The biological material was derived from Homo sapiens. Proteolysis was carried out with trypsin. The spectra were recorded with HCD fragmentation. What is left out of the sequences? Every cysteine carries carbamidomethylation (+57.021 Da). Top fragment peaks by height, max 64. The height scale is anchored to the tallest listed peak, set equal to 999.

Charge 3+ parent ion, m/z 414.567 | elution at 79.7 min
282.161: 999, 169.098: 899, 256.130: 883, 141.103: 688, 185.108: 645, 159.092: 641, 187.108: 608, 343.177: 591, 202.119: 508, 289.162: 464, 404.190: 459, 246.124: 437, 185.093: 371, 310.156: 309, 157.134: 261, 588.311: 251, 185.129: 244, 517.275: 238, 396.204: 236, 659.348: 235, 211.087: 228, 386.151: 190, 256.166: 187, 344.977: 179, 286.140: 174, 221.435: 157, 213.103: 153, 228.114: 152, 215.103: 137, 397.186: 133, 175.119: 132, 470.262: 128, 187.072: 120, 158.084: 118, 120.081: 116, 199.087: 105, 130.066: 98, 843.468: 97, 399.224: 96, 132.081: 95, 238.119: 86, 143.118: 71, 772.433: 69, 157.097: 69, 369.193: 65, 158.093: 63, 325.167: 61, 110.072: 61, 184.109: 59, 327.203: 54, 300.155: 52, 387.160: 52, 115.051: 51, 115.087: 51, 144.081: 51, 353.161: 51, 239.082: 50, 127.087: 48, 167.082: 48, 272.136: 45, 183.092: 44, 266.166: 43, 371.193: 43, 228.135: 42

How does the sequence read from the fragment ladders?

For the precursor at m/z 414.567 in charge state 3+, the neutral mass is 1240.679 Da.

Beginning at water plus a proton (19.018), read the y ions from the C-terminus:
y1 175.119: +156.101 = R
y(n) 289.162: +114.043 = tentatively N, or G + G
y(n) 404.190: +115.028 = D
y(n) 517.275: +113.085 = L/I
y(n) 588.311: +71.036 = A
y(n) 659.348: +71.037 = A
y(n) 772.433: +113.085 = L/I
y(n) 843.468: +71.035 = A
From the final y ion to the whole peptide (MH+): 398.22 = a gap, not read here

b ions: N-terminus first, starting mass one proton (1.007):
b2 215.103: +214.096 = a mass that would fit D + V
b3 286.140: +71.037 = A
b4 399.224: +113.084 = L/I
b5 470.262: +71.038 = A

Sequence with mass gaps: {214.096}ALALAALD{114.043}R. Mass does not tell L from I, so L stands for either.

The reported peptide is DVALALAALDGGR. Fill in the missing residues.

DV weighs 214.095, for the gap of 214.096.
GG weighs 114.043, for the gap of 114.043.
Total: 1240.678 Da calculated, 1240.679 Da from the precursor.

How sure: 0.99
Fragment ions:
175.119,y1+
289.162,y3+
404.190,y4+
517.275,y5+
588.311,y6+
659.348,y7+
772.433,y8+
843.468,y9+
215.103,b2+
286.140,b3+
399.224,b4+
470.262,b5+
158.093,y1-NH3+
272.136,y3-NH3+
387.160,y4-NH3+
187.108,a2+
256.166,internal-ALA
300.155,internal-ALD
327.203,internal-ALAA
371.193,internal-AALD